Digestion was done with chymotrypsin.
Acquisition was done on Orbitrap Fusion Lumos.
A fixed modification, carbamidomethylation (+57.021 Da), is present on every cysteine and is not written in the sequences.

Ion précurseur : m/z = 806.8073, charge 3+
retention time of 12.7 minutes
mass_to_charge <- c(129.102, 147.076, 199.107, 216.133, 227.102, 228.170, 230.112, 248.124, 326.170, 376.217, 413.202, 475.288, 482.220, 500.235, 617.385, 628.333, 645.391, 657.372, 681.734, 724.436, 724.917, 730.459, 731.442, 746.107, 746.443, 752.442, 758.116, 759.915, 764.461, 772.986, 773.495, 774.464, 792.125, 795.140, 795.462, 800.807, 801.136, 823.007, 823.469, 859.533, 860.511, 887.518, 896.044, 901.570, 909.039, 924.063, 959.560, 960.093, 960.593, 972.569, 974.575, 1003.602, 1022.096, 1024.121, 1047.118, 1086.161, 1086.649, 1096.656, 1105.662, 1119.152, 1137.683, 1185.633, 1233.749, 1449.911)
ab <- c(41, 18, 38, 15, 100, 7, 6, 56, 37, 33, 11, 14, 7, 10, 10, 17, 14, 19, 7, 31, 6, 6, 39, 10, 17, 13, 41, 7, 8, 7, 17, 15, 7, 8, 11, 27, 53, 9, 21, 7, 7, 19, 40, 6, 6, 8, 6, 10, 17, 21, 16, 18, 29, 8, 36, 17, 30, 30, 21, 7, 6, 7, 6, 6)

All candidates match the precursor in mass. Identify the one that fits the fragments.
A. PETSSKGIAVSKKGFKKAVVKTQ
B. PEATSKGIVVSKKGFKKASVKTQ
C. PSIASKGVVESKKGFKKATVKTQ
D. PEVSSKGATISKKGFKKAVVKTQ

D - PEVSSKGATISKKGFKKAVVKTQ.

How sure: 0.99
Peaks accounted for:
227.10  b2+
248.12  y2+
801.14  precursor-NH3+++
896.04  y17++
731.44  y21+++
199.11  a2+
326.17  b3+
1047.12  y20++
376.22  y3+
1096.66  y21++
1022.10  b20++
800.81  precursor-H2O+++
823.47  b16++
1105.66  y10+
972.57  b19++
657.37  b13++
887.52  b17++
147.08  y1+
1003.60  y19++
1086.16  b21++
773.50  y7+
628.33  b6+
960.59  y18++ isotope
216.13  internal-SK
475.29  y4+
645.39  y6+
413.20  b4+
960.09  y18++
500.24  b5+
617.39  y11++
823.01  y15-H2O++
228.17  internal-VK
1185.63  b12+
772.99  y14-NH3++
482.22  b5-H2O+
1233.75  y11+
901.57  y8+
230.11  y2-H2O+